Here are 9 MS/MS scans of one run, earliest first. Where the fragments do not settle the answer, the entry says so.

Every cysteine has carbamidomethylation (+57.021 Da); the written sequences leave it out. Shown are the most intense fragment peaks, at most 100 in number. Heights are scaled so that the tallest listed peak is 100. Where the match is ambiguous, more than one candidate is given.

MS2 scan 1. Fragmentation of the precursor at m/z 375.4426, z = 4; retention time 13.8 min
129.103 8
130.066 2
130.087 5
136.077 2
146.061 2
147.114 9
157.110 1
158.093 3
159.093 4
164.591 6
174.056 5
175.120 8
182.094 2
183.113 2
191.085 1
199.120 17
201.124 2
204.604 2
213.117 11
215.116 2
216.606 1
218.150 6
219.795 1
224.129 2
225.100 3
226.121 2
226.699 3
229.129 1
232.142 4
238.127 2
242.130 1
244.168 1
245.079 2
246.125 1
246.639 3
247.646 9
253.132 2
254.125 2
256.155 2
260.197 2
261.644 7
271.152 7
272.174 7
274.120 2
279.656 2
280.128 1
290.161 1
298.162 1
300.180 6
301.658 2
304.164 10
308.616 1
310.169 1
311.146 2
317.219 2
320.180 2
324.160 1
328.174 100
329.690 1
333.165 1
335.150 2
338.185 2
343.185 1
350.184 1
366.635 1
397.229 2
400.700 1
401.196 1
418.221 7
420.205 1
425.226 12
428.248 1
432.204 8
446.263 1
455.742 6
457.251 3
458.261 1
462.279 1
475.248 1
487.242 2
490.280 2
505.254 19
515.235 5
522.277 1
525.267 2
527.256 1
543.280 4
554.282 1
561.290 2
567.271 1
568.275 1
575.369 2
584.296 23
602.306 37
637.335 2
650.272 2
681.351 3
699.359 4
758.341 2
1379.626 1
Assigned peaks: y1 +K = 147.114, y2 +A = 218.150, y3 +V = 317.219, y4 +E = 446.263, y5 +D[-18.0106] = 543.280, y7 +GV = 699.359, y7^2+ = 350.184, b4 = 457.251, b4^2+ = 229.129, b6^2+ +EV = 343.185, b7^2+ +D = 400.700, b10^2+ +GVD[-18.0106] = 527.256, y1-18 = 129.103, y1-17 = 130.087, y2-17 = 201.124, y4-18 = 428.248, y5-18 = 525.267, y7-18 = 681.351, b5-18 = 568.275, b8-18^2+ = 420.205
Possible peptides:
1. RKGDEVDGVD[-18.0106]EVAK (0.30)
Precursor neutral mass: 1497.741 Da

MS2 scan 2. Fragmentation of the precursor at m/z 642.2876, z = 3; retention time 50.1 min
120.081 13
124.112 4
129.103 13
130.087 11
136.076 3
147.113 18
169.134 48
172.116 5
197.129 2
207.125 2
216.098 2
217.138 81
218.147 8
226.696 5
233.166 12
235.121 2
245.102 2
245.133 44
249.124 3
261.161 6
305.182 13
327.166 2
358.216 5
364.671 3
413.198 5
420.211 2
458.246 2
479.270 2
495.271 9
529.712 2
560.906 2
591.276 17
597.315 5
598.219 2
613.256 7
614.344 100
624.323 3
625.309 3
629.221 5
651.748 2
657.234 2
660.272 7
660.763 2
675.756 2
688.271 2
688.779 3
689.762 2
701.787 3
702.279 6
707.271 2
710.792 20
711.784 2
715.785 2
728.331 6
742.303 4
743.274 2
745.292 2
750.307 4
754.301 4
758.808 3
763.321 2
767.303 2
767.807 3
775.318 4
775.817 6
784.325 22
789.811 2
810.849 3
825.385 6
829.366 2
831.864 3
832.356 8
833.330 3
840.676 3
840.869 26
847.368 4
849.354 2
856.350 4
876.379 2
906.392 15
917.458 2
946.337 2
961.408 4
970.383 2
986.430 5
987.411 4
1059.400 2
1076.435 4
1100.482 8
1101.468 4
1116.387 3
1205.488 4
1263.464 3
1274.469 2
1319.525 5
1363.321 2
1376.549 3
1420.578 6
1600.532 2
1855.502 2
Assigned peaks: y1 +K = 147.113, y2 +A = 218.147, y3 +S = 305.182, y4 +D = 420.211, y6 +GN = 591.276, y7 +H = 728.331, y7^2+ = 364.671, y8 +P = 825.385, y8^2+ = 413.198, y10 +D[+21.9819]N = 1076.435, y11 +E = 1205.488, y12 +N = 1319.525, y12^2+ = 660.272, y13 +T = 1420.578, y13^2+ = 710.792, y14^2+ +F = 784.325, y15^2+ +L = 840.869, y16^2+ +M = 906.392, b2 +IM = 245.133, b3 +L = 358.216, b8 = 986.430, b9 +N = 1100.482, b14^2+ = 810.849, y1-18 = 129.103, y1-17 = 130.087, y10-18^2+ = 529.712, y12-17^2+ = 651.748, y13-18^2+ = 701.787, y13-17^2+ = 702.279, y14-18^2+ = 775.318, y14-17^2+ = 775.817, y15-18^2+ = 831.864, y15-17^2+ = 832.356, a2 = 217.138, internal PH-28 = 207.125, internal TN = 216.098, internal LF-28 = 233.166, internal PH = 235.121, internal FT = 249.124, internal LF = 261.161, F immonium = 120.081
Possible peptides:
1. IMLFTNEDNPHGNDSAK with a sodium ion in place of a proton (+21.982 Da) (unlocalised) (0.90)
From protein: X-ray repair cross-complementing protein 6 (XRCC6, P12956); Precursor neutral mass: 1923.841 Da

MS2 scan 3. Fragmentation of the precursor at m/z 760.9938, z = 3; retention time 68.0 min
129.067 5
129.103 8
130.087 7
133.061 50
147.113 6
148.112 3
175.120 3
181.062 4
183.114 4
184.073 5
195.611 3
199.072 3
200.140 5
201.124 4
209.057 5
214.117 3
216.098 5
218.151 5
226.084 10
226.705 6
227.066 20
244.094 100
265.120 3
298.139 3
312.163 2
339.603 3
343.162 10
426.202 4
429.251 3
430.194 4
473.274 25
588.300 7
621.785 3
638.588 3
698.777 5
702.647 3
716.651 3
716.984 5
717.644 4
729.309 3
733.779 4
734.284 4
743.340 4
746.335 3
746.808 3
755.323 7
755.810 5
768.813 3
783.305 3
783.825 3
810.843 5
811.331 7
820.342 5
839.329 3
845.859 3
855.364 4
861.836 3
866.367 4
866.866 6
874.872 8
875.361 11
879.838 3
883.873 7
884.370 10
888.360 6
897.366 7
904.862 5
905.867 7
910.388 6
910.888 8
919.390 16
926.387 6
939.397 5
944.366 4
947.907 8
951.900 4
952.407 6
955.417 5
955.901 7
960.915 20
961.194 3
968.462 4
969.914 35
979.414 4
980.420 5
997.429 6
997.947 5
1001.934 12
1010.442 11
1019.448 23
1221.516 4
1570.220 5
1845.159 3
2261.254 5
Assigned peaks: y1 +K = 147.113, y2 +A = 218.151, y5 +GPT = 473.274, y6 +D = 588.300, y12^2+ = 698.777, y13^2+ +I = 755.323, y15^2+ +QE = 883.873, y16^2+ +A = 919.390, y17^2+ +T = 969.914, y18^2+ +V = 1019.448, b2 +DQ = 244.094, b3 +V = 343.162, b15^2+ = 904.862, y1-18 = 129.103, y1-17 = 130.087, y2-18 = 200.140, y2-17 = 201.124, y13-17^2+ = 746.808, y14-18^2+ = 810.843, y14-17^2+ = 811.331, y15-18^2+ = 874.872, y15-17^2+ = 875.361, y16-18^2+ = 910.388, y17-18^2+ = 960.915, y18-18^2+ = 1010.442, b2-18 = 226.084, b2-17 = 227.066, b4-18 = 426.202, a2 = 216.098, internal TAQE = 430.194, y15^2+ 13C = 884.370, y16-18^2+ 13C = 910.888
Possible peptides:
1. DQVTAQEIFQDNHEDGPTAK plus a calcium ion in place of two protons (+37.947 Da), site not determined (0.90)
From protein: X-ray repair cross-complementing protein 5 (XRCC5, P13010); Precursor neutral mass: 2279.960 Da

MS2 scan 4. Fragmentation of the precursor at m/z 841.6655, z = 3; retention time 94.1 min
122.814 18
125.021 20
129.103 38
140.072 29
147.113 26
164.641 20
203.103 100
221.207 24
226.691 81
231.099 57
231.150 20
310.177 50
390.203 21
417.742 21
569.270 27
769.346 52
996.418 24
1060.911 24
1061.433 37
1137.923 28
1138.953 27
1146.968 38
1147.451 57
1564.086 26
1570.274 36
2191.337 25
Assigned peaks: y1 +K = 147.113, y2 +Y = 310.177, y5 +SGD = 569.270, y7 +EA = 769.346, y17^2+ = 996.418, y18^2+ +E = 1060.911, y20^2+ +GD = 1146.968, b2 +TE = 231.099, y1-18 = 129.103, y20-18^2+ = 1137.923, a2 = 203.103
Possible peptides:
1. TEGDEEAEEEQEENLEASGDYK with a sodium ion in place of a proton (+21.982 Da); the site is not settled (0.40)
Precursor neutral mass: 2521.975 Da

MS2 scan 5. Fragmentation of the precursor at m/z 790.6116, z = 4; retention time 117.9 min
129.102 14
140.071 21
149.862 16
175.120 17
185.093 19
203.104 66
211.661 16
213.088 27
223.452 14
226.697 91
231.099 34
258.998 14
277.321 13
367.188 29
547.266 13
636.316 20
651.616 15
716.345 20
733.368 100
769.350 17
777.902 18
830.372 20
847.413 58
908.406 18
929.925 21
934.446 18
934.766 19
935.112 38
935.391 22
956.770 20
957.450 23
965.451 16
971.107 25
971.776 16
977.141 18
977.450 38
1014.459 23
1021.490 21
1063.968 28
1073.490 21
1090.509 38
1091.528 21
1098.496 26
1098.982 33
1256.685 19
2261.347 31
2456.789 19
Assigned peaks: y1 +R = 175.120, y5 = 636.316, y6 +P = 733.368, y6^2+ = 367.188, y7 +N = 847.413, y10 +GSV = 1090.509, y18^2+ = 929.925, y21^2+ +SSL = 1073.490, y28^3+ = 934.446, y29^3+ +Q = 977.141, b2 +TE = 231.099, b10 = 1014.459, b22^2+ = 1063.968, y4-18 = 547.266, y6-17 = 716.345, y7-17 = 830.372, y19-18^2+ = 977.450, b2-18 = 213.088, b23-18^2+ = 1098.496, b23-17^2+ = 1098.982, a2 = 203.104
Possible peptides:
1. TEQGGAHFSVSSLAEGSVTSVGSVNPAENFR plus a calcium ion in place of two protons (+37.947 Da), site not determined (0.40)
Precursor neutral mass: 3158.417 Da

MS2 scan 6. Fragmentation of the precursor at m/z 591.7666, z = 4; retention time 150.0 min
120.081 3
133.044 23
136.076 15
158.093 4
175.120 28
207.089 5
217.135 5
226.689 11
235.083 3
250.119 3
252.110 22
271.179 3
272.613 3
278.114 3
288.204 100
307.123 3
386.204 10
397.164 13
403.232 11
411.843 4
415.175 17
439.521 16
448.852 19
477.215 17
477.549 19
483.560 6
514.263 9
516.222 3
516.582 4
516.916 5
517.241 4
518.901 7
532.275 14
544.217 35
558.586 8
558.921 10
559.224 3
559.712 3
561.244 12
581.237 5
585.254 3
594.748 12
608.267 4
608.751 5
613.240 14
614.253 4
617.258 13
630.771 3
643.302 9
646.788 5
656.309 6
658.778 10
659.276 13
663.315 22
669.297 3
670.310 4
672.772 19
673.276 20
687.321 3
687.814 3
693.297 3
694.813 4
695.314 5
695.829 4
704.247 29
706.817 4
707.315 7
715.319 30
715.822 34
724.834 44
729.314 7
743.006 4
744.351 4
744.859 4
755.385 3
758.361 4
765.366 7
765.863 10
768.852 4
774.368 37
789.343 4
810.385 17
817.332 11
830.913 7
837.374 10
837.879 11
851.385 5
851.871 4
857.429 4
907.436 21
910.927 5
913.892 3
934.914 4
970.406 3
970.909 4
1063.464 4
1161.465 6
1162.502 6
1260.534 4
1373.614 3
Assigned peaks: none made
Possible peptides: unassigned
Precursor neutral mass: 2363.037 Da

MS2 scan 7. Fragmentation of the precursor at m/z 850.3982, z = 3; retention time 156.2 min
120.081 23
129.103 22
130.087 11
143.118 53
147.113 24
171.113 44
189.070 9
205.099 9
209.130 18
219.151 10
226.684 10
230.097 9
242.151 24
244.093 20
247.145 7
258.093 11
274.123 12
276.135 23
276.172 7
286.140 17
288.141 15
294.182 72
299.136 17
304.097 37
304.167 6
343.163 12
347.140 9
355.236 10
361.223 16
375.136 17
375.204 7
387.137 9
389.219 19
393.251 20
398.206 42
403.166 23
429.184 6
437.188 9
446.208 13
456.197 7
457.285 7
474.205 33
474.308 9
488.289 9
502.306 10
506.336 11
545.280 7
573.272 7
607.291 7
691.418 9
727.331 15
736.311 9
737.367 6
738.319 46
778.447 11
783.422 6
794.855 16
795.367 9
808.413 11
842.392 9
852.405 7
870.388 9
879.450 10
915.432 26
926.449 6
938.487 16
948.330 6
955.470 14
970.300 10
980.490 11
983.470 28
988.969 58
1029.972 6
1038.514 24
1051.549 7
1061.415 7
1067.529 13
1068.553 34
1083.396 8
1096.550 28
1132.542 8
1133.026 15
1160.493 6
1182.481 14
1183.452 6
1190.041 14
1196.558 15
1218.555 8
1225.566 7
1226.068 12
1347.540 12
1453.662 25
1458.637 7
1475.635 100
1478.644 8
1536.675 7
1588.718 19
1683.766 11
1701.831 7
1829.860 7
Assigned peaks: y1 +K = 147.113, y2 +F = 294.182, y3 +V = 393.251, y4 +L = 506.336, y6 +GQ = 691.418, y7 +S = 778.447, y8 +C = 938.487, y9 +E = 1067.529, y10 +E[+21.9819] = 1218.555, y12 +PC = 1475.635, y12^2+ = 738.319, y13 +L = 1588.718, y13^2+ = 794.855, y16 +GAL = 1829.860, y16^2+ = 915.432, y17^2+ +F = 988.969, y18^2+ +V = 1038.514, y20^2+ +GM = 1132.542, y21^2+ +D = 1190.041, y22^2+ +A = 1225.566, b2 +VA = 171.113, b3 +D = 286.140, b4 +G = 343.163, b5 +M = 474.205, b6 +V = 573.272, y1-18 = 129.103, y1-17 = 130.087, y2-18 = 276.172, y14-18^2+ = 842.392, b5-18 = 456.197, a2 = 143.118, a5 = 446.208, a6 = 545.280, internal GM = 189.070, internal FG = 205.099, internal VF-28 = 219.151, internal PC-28 = 230.097, internal QL = 242.151, internal ADG = 244.093, internal VF = 247.145, internal PC = 258.093, internal FGA = 276.135, internal GMV = 288.141, internal DGM = 304.097, internal VFG = 304.167, internal GALL = 355.236, internal ADGM = 375.136, internal VFGA = 375.204, internal FGAL = 389.219, internal DGMV = 403.166, internal QLVF = 488.289, F immonium = 120.081, y22^2+ 13C = 1226.068
Possible peptides:
1. VADGMVFGALLPCEECSGQLVFK with a sodium ion in place of a proton (+21.982 Da) (unlocalised) (0.90)
From protein: Poly [ADP-ribose] polymerase 1 (PARP1, P09874); Precursor neutral mass: 2548.173 Da

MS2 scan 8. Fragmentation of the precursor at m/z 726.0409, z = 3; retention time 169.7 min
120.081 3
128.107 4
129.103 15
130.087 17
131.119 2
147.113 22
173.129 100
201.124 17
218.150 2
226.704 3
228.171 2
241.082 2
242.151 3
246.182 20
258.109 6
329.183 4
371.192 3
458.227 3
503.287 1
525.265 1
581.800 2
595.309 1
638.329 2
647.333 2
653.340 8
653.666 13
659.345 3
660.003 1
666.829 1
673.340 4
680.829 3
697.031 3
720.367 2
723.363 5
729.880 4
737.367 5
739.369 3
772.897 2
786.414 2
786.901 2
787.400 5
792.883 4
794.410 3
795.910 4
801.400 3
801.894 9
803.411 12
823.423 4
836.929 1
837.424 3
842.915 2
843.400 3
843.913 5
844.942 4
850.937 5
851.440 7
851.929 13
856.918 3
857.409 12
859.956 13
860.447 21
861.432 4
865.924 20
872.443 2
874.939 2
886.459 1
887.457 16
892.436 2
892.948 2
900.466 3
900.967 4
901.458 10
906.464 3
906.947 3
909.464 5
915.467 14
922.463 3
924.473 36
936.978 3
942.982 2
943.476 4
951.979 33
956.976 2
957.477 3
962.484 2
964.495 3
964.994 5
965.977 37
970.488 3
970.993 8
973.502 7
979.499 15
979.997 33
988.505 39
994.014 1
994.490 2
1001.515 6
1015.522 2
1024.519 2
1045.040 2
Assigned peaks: none made
Possible peptides: no reliable match
Precursor neutral mass: 2175.101 Da

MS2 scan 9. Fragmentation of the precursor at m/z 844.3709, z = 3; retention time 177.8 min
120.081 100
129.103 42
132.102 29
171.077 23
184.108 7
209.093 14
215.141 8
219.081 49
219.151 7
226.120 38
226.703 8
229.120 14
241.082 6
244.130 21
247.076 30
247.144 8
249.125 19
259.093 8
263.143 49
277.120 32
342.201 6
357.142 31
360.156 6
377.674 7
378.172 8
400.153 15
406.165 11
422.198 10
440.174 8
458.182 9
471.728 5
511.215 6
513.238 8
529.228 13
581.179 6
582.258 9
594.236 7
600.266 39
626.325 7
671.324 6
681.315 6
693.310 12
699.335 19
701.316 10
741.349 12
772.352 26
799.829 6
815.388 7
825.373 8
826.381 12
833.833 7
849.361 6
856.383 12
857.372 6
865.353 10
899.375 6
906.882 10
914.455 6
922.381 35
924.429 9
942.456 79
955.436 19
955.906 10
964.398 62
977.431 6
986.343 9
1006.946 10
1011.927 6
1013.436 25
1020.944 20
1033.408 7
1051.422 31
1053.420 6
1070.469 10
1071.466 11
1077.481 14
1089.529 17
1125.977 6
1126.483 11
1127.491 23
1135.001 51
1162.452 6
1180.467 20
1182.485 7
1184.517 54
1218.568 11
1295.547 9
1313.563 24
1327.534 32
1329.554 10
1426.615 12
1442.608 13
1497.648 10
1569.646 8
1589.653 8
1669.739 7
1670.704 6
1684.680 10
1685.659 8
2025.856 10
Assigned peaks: y1 +I = 132.102, y2 +M = 263.143, y3 +D = 378.172, y9 = 1070.469, y10 +G = 1127.491, y11 +G = 1184.517, y12 +E = 1313.563, y13 +E = 1442.608, y14 +F = 1589.653, b2 +DK = 244.130, b6 = 600.266, b7 +T = 701.316, b8 +A = 772.352, b9^2+ +A = 422.198, b10 +V = 942.456, b10^2+ = 471.728, b11 +F = 1089.529, b12 +E = 1218.568, b16^2+ = 799.829, b17^2+ +V = 849.361, b18^2+ +D = 906.882, b19^2+ +D = 964.398, b20^2+ +L = 1020.944, b21^2+ +L = 1077.481, b22^2+ +D = 1135.001, y3-18 = 360.156, y12-18 = 1295.547, b2-18 = 226.120, b6-18 = 582.258, b8-18^2+ = 377.674, b9-18 = 825.373, b20-18^2+ = 1011.927, b22-18^2+ = 1125.977, b22-17^2+ = 1126.483, internal DM-28 = 219.081, internal VF-28 = 219.151, internal DL = 229.120, internal EE-18 = 241.082, internal DM = 247.076, internal VF = 247.144, internal FE-28 = 249.125, internal EE = 259.093, internal FE = 277.120, internal PSGD = 357.142, internal FEE = 406.165, internal PSGDTA = 529.228, F immonium = 120.081, y9 13C = 1071.466
Possible peptides:
1. DKPSGDTAAVFEEGGDVDDLLDMI + a sodium ion in place of a proton (+21.982 Da) (site open) (0.90)
From protein: X-ray repair cross-complementing protein 5 (XRCC5, P13010); Precursor neutral mass: 2530.091 Da

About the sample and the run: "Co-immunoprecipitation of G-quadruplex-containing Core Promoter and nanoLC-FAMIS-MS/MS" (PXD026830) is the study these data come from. Taxon: Homo sapiens. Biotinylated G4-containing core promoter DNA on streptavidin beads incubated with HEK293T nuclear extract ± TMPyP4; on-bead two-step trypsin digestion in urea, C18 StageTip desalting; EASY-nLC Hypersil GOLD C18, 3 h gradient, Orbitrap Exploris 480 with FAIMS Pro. Sample conditions: strain: HEK293T; material: nuclear extract; extract: pull-down with biotinylated G4-containing core promoter DNA; treatment: vehicle (DMSO). Protein cleavage by trypsin. Spectra were acquired by HCD fragmentation; the instrument was Orbitrap Exploris 480.